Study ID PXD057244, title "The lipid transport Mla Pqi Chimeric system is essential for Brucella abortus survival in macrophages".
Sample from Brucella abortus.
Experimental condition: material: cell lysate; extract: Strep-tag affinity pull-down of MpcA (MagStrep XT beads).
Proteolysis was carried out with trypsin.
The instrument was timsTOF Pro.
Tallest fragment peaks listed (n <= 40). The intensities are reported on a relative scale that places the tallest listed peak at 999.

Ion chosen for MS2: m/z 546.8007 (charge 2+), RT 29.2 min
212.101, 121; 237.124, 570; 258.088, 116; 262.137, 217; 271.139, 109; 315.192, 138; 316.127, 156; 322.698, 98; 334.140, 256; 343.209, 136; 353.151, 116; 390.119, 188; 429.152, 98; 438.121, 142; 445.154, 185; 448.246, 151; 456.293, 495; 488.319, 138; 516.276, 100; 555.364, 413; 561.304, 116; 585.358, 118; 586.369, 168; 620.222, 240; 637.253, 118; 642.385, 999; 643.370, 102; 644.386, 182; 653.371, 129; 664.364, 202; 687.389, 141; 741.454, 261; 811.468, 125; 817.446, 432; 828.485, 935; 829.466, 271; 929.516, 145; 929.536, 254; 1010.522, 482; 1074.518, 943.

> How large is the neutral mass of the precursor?
A neutral mass of 1091.587 Da follows from (m/z − 1.00728) × 2.

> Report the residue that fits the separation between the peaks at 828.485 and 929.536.
The match is threonine (T): gap 101.051, residue mass 101.048.

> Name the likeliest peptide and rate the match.
YTSVGPLLDK
Confidence: firm, 99%
Lower-ranked matches: none found

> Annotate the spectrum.
a2 237.124
y2 262.137
b3-18 334.140
y5 585.358
y6 642.385
y7 741.454
y8 828.485
y9 929.536
Probably co-isolated: QM(+15.99)MMVLAPR, 2+, precursor 546.77. Ions: y3 343.209, y4 456.293, y5 555.364, b5 637.253, y7 817.446